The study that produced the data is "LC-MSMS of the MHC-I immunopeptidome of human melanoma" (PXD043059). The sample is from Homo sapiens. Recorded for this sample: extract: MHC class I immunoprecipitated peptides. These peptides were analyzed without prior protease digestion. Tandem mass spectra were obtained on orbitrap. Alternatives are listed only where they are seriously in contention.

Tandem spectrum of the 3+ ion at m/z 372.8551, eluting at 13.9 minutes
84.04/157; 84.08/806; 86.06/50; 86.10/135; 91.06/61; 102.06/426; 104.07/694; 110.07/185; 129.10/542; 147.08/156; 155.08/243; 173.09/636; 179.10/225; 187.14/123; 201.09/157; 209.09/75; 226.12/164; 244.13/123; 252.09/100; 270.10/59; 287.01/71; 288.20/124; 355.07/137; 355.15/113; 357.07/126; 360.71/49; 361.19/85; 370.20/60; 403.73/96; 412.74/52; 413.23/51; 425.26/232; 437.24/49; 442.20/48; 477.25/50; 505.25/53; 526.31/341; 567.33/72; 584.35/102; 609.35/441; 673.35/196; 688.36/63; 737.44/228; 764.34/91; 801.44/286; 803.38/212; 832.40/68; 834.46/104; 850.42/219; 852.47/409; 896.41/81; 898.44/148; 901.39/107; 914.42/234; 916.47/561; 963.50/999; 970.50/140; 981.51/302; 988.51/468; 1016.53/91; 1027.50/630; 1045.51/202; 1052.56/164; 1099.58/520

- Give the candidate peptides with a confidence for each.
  {"AEDKM(+15.99)THRI": "99%"}

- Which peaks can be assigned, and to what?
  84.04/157 [imm(E-H2O)]; 84.08/806 [imm(K-NH3)]; 86.06/50 [unassigned]; 86.10/135 [imm(L/I)]; 91.06/61 [unassigned]; 102.06/426 [imm(E)]; 104.07/694 [unassigned]; 110.07/185 [imm(H)]; 129.10/542 [unassigned]; 147.08/156 [unassigned]; 155.08/243 [unassigned]; 173.09/636 [a2]; 179.10/225 [unassigned]; 187.14/123 [unassigned]; 201.09/157 [b2]; 209.09/75 [unassigned]; 226.12/164 [unassigned]; 244.13/123 [unassigned]; 252.09/100 [unassigned]; 270.10/59 [unassigned]; 287.01/71 [unassigned]; 288.20/124 [y2]; 355.07/137 [unassigned]; 355.15/113 [unassigned]; 357.07/126 [unassigned]; 360.71/49 [unassigned]; 361.19/85 [unassigned]; 370.20/60 [unassigned]; 403.73/96 [unassigned]; 412.74/52 [unassigned]; 413.23/51 [unassigned]; 425.26/232 [y3]; 437.24/49 [unassigned]; 442.20/48 [unassigned]; 477.25/50 [unassigned]; 505.25/53 [unassigned]; 526.31/341 [y4]; 567.33/72 [unassigned]; 584.35/102 [unassigned]; 609.35/441 [y5-CH4SO]; 673.35/196 [y5]; 688.36/63 [unassigned]; 737.44/228 [y6-CH4SO]; 764.34/91 [unassigned]; 801.44/286 [y6]; 803.38/212 [unassigned]; 832.40/68 [unassigned]; 834.46/104 [unassigned]; 850.42/219 [unassigned]; 852.47/409 [y7-CH4SO]; 896.41/81 [unassigned]; 898.44/148 [unassigned]; 901.39/107 [unassigned]; 914.42/234 [unassigned]; 916.47/561 [y7]; 963.50/999 [unassigned]; 970.50/140 [unassigned]; 981.51/302 [y8-CH4SO]; 988.51/468 [unassigned]; 1016.53/91 [unassigned]; 1027.50/630 [y8-H2O]; 1045.51/202 [y8]; 1052.56/164 [unassigned]; 1099.58/520 [unassigned]

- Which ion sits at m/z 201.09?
  m/z 201.09 is assigned as b2, that is, the first 2 residues (AE), charge 1+.

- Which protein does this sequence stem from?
  G patch domain and ankyrin repeat-containing protein 1 (GPANK1, O95872), residues 100 to 108.

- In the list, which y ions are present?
  y2, y3, y4, y5, y6, y7 and y8.